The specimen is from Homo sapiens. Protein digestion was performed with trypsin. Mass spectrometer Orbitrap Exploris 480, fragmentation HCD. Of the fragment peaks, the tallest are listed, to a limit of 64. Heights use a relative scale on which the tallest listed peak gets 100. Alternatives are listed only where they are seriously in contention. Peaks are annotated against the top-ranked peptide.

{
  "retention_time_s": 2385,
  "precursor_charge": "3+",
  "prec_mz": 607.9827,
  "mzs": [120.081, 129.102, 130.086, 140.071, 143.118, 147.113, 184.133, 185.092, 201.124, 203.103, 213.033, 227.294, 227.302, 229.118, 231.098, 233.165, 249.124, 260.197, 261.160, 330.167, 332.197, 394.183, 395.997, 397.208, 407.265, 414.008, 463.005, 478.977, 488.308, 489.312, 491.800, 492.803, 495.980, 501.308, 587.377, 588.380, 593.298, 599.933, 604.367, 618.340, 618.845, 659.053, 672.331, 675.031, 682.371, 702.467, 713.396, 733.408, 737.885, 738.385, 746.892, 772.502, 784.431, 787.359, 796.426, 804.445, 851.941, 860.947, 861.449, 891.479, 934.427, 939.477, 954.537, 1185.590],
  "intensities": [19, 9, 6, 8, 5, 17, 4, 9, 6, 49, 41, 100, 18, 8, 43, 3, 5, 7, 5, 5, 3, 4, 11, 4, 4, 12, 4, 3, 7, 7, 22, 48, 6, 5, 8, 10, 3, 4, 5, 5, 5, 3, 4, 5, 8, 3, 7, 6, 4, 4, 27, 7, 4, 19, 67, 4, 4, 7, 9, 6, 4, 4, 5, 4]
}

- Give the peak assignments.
  120.081 imm F | 129.102 y1-H2O | 130.086 y1-NH3 | 147.113 y1 | 203.103 a2 | 231.098 b2 | 260.197 y2 | 330.167 b3 | 407.265 y3 | 618.340 y10++ | 618.845 y10++ 13C | 682.371 y11++ | 737.885 y12-H2O++ | 738.385 y12-NH3++ | 746.892 y12++ | 796.426 y13++ | 851.941 y14-H2O++ | 860.947 y14++ | 861.449 y14++ 13C

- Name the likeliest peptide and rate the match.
  TEVEQQRDLTSQFLK (prob. 99%)

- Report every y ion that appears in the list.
  y1, y2, y3, y10, y11, y12, y13 and y14.

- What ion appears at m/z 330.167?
  Peak m/z 330.167 -> b3: the first 3 residues (TEV), charge 1+.

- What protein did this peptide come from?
  Protein Niban 1 (NIBAN1, Q9BZQ8), residues 46 to 60.